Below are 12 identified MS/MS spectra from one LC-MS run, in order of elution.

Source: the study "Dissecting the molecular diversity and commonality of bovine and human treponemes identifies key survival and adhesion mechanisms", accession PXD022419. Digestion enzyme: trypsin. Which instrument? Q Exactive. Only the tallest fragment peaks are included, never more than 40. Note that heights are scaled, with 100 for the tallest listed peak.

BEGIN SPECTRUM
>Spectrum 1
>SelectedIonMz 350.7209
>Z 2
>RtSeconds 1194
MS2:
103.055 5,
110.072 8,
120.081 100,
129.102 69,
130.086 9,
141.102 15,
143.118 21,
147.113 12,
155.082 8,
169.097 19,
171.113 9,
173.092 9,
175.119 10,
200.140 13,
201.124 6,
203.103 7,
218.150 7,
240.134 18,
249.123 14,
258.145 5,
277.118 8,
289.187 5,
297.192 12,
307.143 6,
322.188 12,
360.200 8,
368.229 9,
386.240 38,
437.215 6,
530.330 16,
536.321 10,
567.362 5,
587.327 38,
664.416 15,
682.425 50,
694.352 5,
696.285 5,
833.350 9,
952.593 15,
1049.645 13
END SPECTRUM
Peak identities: 147.11 y1, 530.33 y5, 171.11 b2, 129.10 y1-H2O, 130.09 y1-NH3, 258.15 y2-NH3, 536.32 b6-H2O, 143.12 a2
Assignment: AVAALQK
Posterior probability: 85%
Modifications: none | Formula: C31H57N9O9 | Order taken from the database: A1-V2, A3-Q6

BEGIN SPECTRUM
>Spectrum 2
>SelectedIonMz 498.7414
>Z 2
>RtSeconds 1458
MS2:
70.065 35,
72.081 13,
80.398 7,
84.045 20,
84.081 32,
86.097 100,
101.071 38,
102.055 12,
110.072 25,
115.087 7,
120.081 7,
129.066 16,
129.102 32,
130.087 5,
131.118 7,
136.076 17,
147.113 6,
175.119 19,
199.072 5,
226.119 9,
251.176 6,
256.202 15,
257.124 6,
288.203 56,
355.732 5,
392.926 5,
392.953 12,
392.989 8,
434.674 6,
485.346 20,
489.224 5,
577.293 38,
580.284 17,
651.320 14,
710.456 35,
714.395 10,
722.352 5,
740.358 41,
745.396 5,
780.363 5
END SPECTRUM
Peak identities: 175.12 y1, 288.20 y2, 577.29 y5, 740.36 y6, 129.07 b2, 257.12 b3, 722.35 y6-H2O, 101.07 a2, 84.05 Q-NH3 immonium, 86.10 L/I immonium, 136.08 Y immonium
Assignment: AGQYSSDLR
Posterior probability: 99%
Modifications: none | Formula: C41H65N13O16 | Order taken from the database: A1-G2, S5-D7

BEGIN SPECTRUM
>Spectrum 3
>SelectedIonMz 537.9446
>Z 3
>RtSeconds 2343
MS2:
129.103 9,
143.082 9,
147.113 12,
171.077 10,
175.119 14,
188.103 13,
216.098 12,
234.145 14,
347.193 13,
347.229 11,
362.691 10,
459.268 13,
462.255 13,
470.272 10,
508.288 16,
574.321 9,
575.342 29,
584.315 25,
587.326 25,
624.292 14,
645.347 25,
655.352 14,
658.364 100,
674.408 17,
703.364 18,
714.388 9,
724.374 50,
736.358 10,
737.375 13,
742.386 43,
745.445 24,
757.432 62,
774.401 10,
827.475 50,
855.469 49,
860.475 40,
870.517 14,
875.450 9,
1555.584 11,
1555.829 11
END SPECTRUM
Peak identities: 147.11 y1, 347.19 y3, 574.32 y5, 703.36 y6, 774.40 y7, 875.45 y8, 624.29 b6, 737.38 b7, 129.10 y1-H2O
Assignment: ANIHMGITAENIAEK
Posterior probability: 90%
Modifications: none | Formula: C68H114N20O23S | Order taken from the database: A1-G6, N11-I12, A13-E14
Another precursor seems to contribute: RAELNASLVAQNVAR, 3+, precursor 537.97. Ions: 175.12 y1, 459.27 y4, 470.27 b4, 584.32 b5, 587.33 y5, 655.35 b6, 658.36 y6, 742.39 b7, 757.43 y7, 855.47 b8, 870.52 y8

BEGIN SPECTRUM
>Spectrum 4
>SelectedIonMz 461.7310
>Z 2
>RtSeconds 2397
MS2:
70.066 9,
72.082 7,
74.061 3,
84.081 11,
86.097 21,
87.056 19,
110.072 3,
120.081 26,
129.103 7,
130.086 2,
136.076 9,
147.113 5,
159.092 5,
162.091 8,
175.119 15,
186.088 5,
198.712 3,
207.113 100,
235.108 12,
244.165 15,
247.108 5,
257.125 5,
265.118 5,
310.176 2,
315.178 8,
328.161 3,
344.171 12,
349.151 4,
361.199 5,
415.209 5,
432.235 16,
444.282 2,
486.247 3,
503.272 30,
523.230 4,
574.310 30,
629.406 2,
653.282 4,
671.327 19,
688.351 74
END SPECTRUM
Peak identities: 175.12 y1, 361.20 y2, 432.24 y3, 503.27 y4, 574.31 y5, 688.35 y6, 235.11 b2, 349.15 b3, 344.17 y2-NH3, 415.21 y3-NH3, 486.25 y4-NH3, 671.33 y6-NH3, 207.11 a2, 186.09 internal-NA, 257.13 internal-NAA, 328.16 internal-NAAA, 87.06 N immonium, 120.08 F immonium, 159.09 W immonium
Assignment: SFNAAAWR
Posterior probability: 99%
Modifications: none | Formula: C42H59N13O11 | Order taken from the database: S1-F2

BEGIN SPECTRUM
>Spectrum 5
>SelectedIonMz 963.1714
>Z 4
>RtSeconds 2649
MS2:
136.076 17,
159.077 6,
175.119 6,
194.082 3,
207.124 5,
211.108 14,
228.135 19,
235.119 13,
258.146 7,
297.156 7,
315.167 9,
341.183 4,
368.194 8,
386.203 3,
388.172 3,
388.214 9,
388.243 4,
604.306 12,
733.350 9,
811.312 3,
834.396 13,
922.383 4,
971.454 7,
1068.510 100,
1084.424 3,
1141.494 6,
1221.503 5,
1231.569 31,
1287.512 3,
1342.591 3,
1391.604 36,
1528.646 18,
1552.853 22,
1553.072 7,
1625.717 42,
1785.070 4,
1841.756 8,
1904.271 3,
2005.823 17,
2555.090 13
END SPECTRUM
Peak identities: 175.12 y1, 604.31 y5, 733.35 y6, 834.40 y7, 971.45 y8, 1068.51 y9, 1231.57 y10, 1391.60 y11, 1625.72 y13, 2005.82 y16, 1141.49 y18 2+, 1221.50 y19 2+, 2555.09 y20, 228.14 b2, 315.17 b3, 386.20 b4, 211.11 b2-NH3, 297.16 b3-H2O, 368.19 b4-H2O, 159.08 internal-SA, 207.12 internal-PH-CO, 235.12 internal-PH, 258.15 internal-SAV, 136.08 Y immonium
Assignment: VQSAVYSDSDDKLC[Carbamidomethyl]YIYGC[Carbamidomethyl]PHC[Carbamidomethyl]YPHTESNVER
Posterior probability: 98%
Modifications: carbamidomethylation on C14, carbamidomethylation on C19 and carbamidomethylation on C22 | Formula: C164H241N45O57S3 | Order taken from the database: V1-Q2, V5-K12, Y15-I16, Y17-C19, P20-H21, S28-E31

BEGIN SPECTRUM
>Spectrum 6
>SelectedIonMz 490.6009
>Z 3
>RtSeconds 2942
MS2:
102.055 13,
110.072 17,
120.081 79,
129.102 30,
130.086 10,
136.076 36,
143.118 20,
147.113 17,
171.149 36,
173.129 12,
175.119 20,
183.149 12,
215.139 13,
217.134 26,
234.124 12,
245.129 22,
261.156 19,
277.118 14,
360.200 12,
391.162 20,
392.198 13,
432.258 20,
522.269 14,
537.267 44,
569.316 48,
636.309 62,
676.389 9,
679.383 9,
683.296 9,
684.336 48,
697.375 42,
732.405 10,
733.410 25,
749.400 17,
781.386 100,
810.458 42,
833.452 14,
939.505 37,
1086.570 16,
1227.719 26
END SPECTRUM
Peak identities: 175.12 y1, 432.26 y4, 569.32 y5, 697.38 y6, 810.46 y7, 939.51 y8, 1086.57 y9, 129.10 a2, 391.16 internal-NFE, 102.06 E immonium, 110.07 H immonium, 120.08 F immonium
Assignment: VGINFELQHSLGR
Posterior probability: 99%
Modifications: none | Formula: C65H104N20O19 | Order taken from the database: V1-N4, S10-G12

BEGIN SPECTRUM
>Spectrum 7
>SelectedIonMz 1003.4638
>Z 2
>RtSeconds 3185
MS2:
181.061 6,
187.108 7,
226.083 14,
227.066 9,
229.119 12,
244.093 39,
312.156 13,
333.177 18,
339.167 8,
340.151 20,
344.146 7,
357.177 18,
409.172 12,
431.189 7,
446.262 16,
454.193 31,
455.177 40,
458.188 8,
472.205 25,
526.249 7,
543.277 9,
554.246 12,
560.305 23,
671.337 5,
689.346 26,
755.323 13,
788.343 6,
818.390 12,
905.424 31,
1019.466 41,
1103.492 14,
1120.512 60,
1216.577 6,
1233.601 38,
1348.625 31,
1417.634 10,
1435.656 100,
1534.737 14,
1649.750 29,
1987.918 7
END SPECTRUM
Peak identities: 333.18 y3, 446.26 y4, 560.31 y5, 689.35 y6, 818.39 y7, 905.42 y8, 1019.47 y9, 1120.51 y10, 1233.60 y11, 1348.63 y12, 1435.66 y13, 1534.74 y14, 1649.75 y15, 244.09 b2, 357.18 b3, 472.21 b4, 543.28 y5-NH3, 671.34 y6-H2O, 1103.49 y10-NH3, 1216.58 y11-NH3, 1417.63 y13-H2O, 226.08 b2-H2O, 227.07 b2-NH3, 339.17 b3-H2O, 340.15 b3-NH3, 454.19 b4-H2O, 455.18 b4-NH3, 554.25 b5-NH3, 755.32 b7-H2O, 187.11 internal-VS, 229.12 internal-DI, 344.15 internal-DID
Assignment: QDIDVSDLTNSEENLGEK
Posterior probability: 99%
Modifications: none | Formula: C81H132N22O37 | Order taken from the database: Q1-D2, G16-K18

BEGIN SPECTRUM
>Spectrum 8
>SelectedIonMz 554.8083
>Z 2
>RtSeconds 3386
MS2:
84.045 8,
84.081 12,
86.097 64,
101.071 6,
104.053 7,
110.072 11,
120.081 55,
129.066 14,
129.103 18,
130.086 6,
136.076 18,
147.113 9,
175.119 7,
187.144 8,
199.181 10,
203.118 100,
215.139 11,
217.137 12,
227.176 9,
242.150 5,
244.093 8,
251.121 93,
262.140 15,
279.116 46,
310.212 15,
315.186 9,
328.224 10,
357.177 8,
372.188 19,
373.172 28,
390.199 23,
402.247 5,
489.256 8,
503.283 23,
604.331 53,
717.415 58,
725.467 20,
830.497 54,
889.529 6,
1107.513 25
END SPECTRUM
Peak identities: 147.11 y1, 262.14 y2, 390.20 y3, 503.28 y4, 604.33 y5, 717.42 y6, 830.50 y7, 279.12 b2, 129.10 y1-H2O, 130.09 y1-NH3, 372.19 y3-H2O, 373.17 y3-NH3, 251.12 a2, 187.14 internal-LT-CO, 199.18 internal-IL-CO, 215.14 internal-LT, 227.18 internal-IL, 242.15 internal-IQ, 244.09 internal-QD, 310.21 internal-ILT-H2O, 328.22 internal-ILT, 357.18 internal-IQD, 84.05 Q-NH3 immonium, 84.08 K-NH3 immonium, 86.10 L/I immonium, 101.07 Q immonium, 104.05 M immonium, 120.08 F immonium
Assignment: FMILTIQDK
Posterior probability: 99%
Modifications: none | Formula: C51H85N11O14S | Order taken from the database: F1-M2

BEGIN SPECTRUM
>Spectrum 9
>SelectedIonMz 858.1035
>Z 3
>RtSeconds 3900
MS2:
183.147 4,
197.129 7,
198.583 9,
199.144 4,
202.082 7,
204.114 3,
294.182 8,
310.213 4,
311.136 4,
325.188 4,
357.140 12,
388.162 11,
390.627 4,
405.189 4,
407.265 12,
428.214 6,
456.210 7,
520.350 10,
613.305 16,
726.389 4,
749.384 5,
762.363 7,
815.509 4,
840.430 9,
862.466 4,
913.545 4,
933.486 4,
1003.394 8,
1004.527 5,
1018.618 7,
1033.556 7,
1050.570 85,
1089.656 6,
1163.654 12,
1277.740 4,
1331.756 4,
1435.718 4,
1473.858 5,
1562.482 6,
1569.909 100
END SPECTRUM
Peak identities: 613.31 y6, 726.39 y7, 840.43 y8, 1050.57 y10, 1163.65 y11, 1569.91 y15, 202.08 b2, 388.16 b3, 1003.39 b9, 197.13 internal-VP, 294.18 internal-VPP, 310.21 internal-PVI, 325.19 internal-PLN, 357.14 internal-PGSD, 407.27 internal-PPVI, 456.21 internal-PGSDV, 520.35 internal-PPVII
Assignment: SNWC[Carbamidomethyl]PGSDVPPVIIPLNIGSGQHK
Posterior probability: 90%
Modifications: carbamidomethylation on C4 | Formula: C114H178N32O34S | Order taken from the database: S1-N2, C4-V9, P10-I13, P15-L16, G19-K24

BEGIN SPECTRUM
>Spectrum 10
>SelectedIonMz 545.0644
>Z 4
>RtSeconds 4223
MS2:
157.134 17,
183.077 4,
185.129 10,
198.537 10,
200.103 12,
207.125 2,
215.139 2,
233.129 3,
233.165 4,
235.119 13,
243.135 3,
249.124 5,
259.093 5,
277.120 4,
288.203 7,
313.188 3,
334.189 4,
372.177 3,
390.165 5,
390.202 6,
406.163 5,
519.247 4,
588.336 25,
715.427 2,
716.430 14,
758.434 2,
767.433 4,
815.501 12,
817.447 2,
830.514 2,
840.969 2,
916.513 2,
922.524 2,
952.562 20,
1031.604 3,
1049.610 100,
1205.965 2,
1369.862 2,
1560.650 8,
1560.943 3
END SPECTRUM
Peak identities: 588.34 y6, 716.43 y7, 815.50 y8, 952.56 y9, 1049.61 y10, 767.43 y14 2+, 840.97 y15 2+, 185.13 b2, 1031.60 y10-H2O, 758.43 y14-H2O 2+, 157.13 a2, 200.10 internal-AQ, 207.13 internal-PH-CO, 215.14 internal-EL-CO, 235.12 internal-PH, 243.14 internal-EL, 249.12 internal-FE-CO, 259.09 internal-EE, 277.12 internal-FE, 313.19 internal-LAQ, 334.19 internal-PHV, 372.18 internal-EEL, 390.20 internal-LFE, 406.16 internal-FEE, 519.25 internal-LFEE
Assignment: ALAQLFEELIPHVKPGVSTK
Posterior probability: 90%
Modifications: none | Formula: C101H165N25O28 | Order taken from the database: A1-L2, A3-L5, E7-I10, P15-K20

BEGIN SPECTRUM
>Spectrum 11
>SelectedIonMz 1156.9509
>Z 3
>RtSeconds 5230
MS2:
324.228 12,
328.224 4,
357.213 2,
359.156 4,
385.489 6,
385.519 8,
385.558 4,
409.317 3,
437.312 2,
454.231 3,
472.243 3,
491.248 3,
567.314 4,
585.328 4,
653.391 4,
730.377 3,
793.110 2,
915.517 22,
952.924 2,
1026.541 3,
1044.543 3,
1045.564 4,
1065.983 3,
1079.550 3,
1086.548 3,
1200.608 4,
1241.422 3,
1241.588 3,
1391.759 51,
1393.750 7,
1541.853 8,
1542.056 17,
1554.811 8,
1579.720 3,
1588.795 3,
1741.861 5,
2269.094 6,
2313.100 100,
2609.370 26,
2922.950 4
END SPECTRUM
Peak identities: 491.25 y4, 915.52 y8, 1044.54 y9, 1391.76 y12, 1554.81 y13, 1086.55 y18 2+, 328.22 b3, 585.33 b6, 1026.54 y9-H2O, 567.31 b6-H2O, 324.23 internal-PLL, 357.21 internal-LTAA, 359.16 internal-TAAD, 437.31 internal-PLLI, 653.39 internal-PLLITD
Assignment: ILTAADLYPLLITDNTWYPHIEPLTIQSEK
Posterior probability: 90%
Modifications: none | Formula: C162H250N36O48 | Order taken from the database: I1-T3, A4-D6, L7-I12, T13-W17, P19-I21, P23-I26, Q27-K30

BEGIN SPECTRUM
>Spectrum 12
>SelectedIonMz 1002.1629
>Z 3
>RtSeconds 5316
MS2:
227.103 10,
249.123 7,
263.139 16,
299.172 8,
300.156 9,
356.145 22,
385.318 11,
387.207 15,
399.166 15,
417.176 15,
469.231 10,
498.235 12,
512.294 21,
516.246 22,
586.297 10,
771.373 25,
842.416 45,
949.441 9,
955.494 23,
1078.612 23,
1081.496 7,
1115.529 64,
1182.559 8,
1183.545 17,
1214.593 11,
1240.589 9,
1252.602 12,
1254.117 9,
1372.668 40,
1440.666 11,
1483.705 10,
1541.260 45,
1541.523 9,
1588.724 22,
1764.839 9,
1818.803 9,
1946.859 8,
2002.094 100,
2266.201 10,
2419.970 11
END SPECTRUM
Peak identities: 512.29 y4, 771.37 y7, 842.42 y8, 955.49 y9, 1115.53 y10, 1214.59 y11, 1372.67 y13, 1588.72 y15, 1946.86 y18, 1483.71 y14-H2O, 417.18 b4-H2O, 516.25 b5-H2O, 249.12 a2, 299.17 internal-LAN
Assignment: EFGTVLANLIETQSESAVC[Carbamidomethyl]IASGDLSHR
Posterior probability: 90%
Modifications: carbamidomethylation on C19 | Formula: C127H206N36O46S | Order taken from the database: E1-I10, E11-Q13, S14-E15, S16-A17, S22-D24, L25-R28